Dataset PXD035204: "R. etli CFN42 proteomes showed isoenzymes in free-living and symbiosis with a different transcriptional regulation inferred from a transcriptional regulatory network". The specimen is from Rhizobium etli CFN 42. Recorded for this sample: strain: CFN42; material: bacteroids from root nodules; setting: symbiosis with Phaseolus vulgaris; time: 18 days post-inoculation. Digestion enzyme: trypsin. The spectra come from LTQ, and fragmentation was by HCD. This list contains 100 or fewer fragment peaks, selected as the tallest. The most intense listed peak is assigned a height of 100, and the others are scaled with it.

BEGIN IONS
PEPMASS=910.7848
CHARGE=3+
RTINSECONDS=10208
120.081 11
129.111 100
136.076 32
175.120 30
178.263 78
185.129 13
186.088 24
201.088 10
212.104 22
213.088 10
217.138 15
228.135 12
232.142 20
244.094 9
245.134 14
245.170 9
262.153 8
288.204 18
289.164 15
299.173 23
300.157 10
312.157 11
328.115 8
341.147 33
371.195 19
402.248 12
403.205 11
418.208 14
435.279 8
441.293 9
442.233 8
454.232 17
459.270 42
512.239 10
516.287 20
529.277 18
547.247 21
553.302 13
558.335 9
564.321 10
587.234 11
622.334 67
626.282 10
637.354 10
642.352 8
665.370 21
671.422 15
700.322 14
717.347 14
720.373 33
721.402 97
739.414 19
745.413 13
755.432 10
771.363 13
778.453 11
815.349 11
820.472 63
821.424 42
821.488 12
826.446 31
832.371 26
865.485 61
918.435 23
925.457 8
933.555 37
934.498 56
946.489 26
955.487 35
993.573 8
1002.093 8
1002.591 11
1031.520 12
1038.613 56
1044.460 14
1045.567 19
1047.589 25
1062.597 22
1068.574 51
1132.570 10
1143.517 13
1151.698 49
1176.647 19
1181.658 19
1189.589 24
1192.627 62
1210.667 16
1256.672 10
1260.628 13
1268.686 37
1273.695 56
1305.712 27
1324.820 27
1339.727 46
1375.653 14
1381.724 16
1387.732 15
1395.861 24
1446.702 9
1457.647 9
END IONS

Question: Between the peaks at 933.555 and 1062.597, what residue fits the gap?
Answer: Spacing 129.042 -> glutamate (E), residue mass 129.043.

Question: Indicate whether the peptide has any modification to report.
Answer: Modifications to report: none.

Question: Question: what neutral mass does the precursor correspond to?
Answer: Applying (m/z − 1.00728) × 3 yields 2729.333 Da.

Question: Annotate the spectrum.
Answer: 136.076 Imm-Y; 175.120 y1; 217.138 a2; 228.135 int. GGI; 232.142 y2; 245.134 b2; 300.157 int. VAE; 312.157 int. PDV; 328.115 int. DPD; 341.147 int. ENP; 402.248 y4; 454.232 int. PNEL; 459.270 y5; 512.239 int. PDVAE; 553.302 int. PNELV; 587.234 b5-NH3; 622.334 y6; 626.282 int. PDVAEN; 637.354 y12++; 700.322 b6-NH3; 717.347 b6; 721.402 y7; 815.349 b7-NH3; 820.472 y8; 832.371 b7; 933.555 y9; 1044.460 b9; 1045.567 y10-NH3; 1062.597 y10; 1143.517 b10; 1176.647 y11; 1256.672 y12-NH3; 1273.695 y12; 1387.732 y13; 1457.647 b13

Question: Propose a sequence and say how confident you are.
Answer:
  MLMNNLDPDVAENPNELVVYGGIGR (prob. 99%)

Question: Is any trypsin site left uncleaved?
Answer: Zero missed sites.

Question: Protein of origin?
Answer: Urocanate hydratase (hutUe, Q2K063), residues 32 to 56.

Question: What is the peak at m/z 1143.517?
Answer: The signal at m/z 1143.517 corresponds to b10, namely the first 10 residues (MLMNNLDPDV), charge 1+.

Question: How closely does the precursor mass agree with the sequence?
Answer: The m/z should be 910.7790 in theory, so the error is +6.3 ppm.